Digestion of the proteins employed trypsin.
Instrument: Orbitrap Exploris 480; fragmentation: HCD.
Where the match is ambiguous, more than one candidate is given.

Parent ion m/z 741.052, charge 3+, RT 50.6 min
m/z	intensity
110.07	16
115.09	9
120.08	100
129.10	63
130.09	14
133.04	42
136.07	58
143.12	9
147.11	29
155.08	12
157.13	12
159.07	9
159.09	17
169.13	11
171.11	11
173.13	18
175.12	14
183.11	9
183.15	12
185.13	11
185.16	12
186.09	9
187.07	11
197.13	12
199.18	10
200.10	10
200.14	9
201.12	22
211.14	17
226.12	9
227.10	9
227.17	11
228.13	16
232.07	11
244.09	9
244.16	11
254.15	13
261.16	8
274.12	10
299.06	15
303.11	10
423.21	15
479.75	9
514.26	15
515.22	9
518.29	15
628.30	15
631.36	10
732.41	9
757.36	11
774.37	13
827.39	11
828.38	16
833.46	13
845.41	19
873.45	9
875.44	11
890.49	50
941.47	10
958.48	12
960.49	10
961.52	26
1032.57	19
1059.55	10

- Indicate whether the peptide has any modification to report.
  Yes, it is modified: carbamidomethylation on C10.

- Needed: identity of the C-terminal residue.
  Lysine (K)

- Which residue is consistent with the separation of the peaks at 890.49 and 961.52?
  Measured gap 71.03 versus residue mass 71.04: a match to alanine (A).

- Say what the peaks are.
  - 120.08: imm(F)
- 129.10: y1-H2O
- 130.09: y1-NH3
- 133.04: imm(C(cam))
- 147.11: y1
- 200.10: b2
- 303.11: int. C[Carbamidomethyl]AA
- 515.22: b5-NH3
- 518.29: y5
- 628.30: b6-NH3
- 631.36: y6
- 732.41: y7
- 757.36: b7-NH3
- 774.37: b7
- 827.39: b8-H2O
- 828.38: b8-NH3
- 833.46: y8
- 845.41: b8
- 873.45: y9-NH3
- 890.49: y9
- 941.47: b9-NH3
- 958.48: b9
- 961.52: y10
- 1032.57: y11

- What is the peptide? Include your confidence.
  QAFANLEAIC[Carbamidomethyl]AAAGTTLGNTVK
ID confidence: 90%

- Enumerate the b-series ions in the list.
  b2, b7, b8 and b9.

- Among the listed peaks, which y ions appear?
  y1, y5, y6, y7, y8, y9, y10 and y11.